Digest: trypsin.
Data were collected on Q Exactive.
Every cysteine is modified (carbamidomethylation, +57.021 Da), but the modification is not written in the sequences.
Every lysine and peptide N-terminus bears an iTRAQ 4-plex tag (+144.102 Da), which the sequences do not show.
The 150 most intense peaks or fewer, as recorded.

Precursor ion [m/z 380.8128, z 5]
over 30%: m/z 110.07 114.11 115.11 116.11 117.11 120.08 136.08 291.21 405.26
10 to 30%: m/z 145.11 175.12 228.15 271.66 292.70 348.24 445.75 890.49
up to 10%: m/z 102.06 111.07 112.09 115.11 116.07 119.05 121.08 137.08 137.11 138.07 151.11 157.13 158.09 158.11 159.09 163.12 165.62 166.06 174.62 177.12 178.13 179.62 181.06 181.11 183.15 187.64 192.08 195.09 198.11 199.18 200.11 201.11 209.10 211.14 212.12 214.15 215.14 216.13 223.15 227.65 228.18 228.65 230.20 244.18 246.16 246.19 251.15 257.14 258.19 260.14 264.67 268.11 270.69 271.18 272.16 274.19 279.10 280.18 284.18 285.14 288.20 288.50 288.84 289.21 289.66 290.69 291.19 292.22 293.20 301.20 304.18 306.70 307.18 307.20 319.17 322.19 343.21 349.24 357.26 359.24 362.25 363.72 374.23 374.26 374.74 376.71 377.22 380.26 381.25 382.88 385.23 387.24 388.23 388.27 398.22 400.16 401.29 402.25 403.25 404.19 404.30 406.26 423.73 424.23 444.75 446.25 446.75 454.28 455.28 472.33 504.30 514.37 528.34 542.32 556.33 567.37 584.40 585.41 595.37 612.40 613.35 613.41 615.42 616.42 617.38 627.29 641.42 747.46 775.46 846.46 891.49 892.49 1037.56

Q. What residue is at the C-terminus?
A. Lysine, i.e. K.

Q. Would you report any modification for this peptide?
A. Negative.

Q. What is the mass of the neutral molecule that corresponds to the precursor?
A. Mass (neutral) 1899.028 Da, computed as (m/z − 1.00728) × 5.

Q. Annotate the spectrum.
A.
- 110.07: Imm-H
- 111.07: Imm-H iso1
- 112.09: Imm-R-NH3
- 114.11: tag reporter
- 115.11: tag reporter
- 115.11: tag reporter
- 116.11: tag reporter
- 117.11: tag reporter
- 120.08: Imm-F
- 121.08: Imm-F iso1
- 136.08: Imm-Y
- 137.08: Imm-Y iso1
- 145.11: whole tag
- 151.11: b1^2+
- 174.62: y2^2+
- 181.11: internal AH-CO
- 183.15: internal PL-CO
- 195.09: internal HG
- 209.10: internal AH
- 211.14: internal PL
- 223.15: internal HL-CO
- 251.15: internal HL
- 257.14: internal FH-CO
- 271.66: y4^2+
- 272.16: y4^2+ iso1
- 274.19: y1-NH3
- 279.10: internal YD
- 285.14: internal FH
- 288.50: y7^3+
- 288.84: y7^3+ iso1
- 291.21: y1
- 292.22: y1 iso1
- 306.70: b4^2+
- 307.18: y5^2+
- 307.20: b4^2+ iso1
- 322.19: internal HLA
- 348.24: y2
- 349.24: y2 iso1
- 363.72: y6^2+
- 374.26: a2
- 385.23: b2-NH3
- 388.23: b5^2+
- 398.22: internal FHL
- 400.16: internal DFH
- 405.26: y3
- 406.26: y3 iso1
- 423.73: y7-NH3^2+
- 424.23: y7-NH3^2+ iso1
- 445.75: b6^2+
- 446.25: b6^2+ iso1
- 446.75: b6^2+ iso2
- 542.32: y4
- 584.40: a4
- 585.41: a4 iso1
- 595.37: b4-NH3
- 612.40: b4
- 613.35: y5
- 747.46: a5
- 775.46: b5
- 890.49: b6
- 891.49: b6 iso1
- 892.49: b6 iso2
- 1037.56: b7

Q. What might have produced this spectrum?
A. RTPLYDFHLAHGGK
Confidence: very high, 99%

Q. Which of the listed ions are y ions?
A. y1, y2, y3, y4, y5, y6 and y7.